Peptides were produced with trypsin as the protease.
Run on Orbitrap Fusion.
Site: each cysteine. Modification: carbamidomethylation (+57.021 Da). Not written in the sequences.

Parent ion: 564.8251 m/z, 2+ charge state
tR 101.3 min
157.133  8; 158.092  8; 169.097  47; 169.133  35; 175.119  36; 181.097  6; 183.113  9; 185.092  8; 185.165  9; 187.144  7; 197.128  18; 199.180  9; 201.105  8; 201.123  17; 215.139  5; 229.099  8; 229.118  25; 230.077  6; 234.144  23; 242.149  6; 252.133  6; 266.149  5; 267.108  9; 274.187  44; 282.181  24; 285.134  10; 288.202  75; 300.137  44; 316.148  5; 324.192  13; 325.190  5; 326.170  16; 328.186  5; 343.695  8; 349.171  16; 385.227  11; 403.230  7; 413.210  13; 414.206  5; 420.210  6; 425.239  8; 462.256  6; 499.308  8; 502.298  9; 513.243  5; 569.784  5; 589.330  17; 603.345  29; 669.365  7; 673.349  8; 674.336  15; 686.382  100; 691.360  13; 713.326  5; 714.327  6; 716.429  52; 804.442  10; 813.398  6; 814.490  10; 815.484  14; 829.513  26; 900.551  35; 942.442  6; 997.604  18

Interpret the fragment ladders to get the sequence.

Precursor m/z 564.8251, charge 2+, neutral mass 1127.636 Da.

Reading from the C-terminal end, the y series starts at water plus a proton (19.018):
y1 175.119: +156.101 = R
y2 288.202: +113.083 = L/I
y3 403.230: +115.028 = D
y4 502.298: +99.068 = V
y5 603.345: +101.047 = T
y6 716.429: +113.084 = L/I
y7 829.513: +113.084 = L/I
y8 900.551: +71.038 = A
y9 997.604: +97.053 = P
Last y -> MH+ (whole peptide): 131.04 = M

The b series goes from the N-terminus, and its starting value is a proton (1.007):
b2 229.099: +228.092 = possibly D + L/I, or E + V, or M + P, or N + N (order not shown)
b3 300.137: +71.038 = A

The peptide that matches is MPAIITVDLR, with a calculated mass of 1127.637 Da. The masses do not tell L from I, so that choice is not read from the ladders.

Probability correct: 0.99
Interpreted peaks: 288.202 y2, 716.429 y6, 300.137 b3, 175.119 y1, 900.551 y8, 603.345 y5, 829.513 y7, 282.181 internal-PAI, 997.604 y9, 502.298 y4, 499.308 y9^2+, 158.092 y1-NH3, 229.099 b2, 201.105 a2, 403.230 y3, 316.148 internal-TVD, 328.186 internal-VDL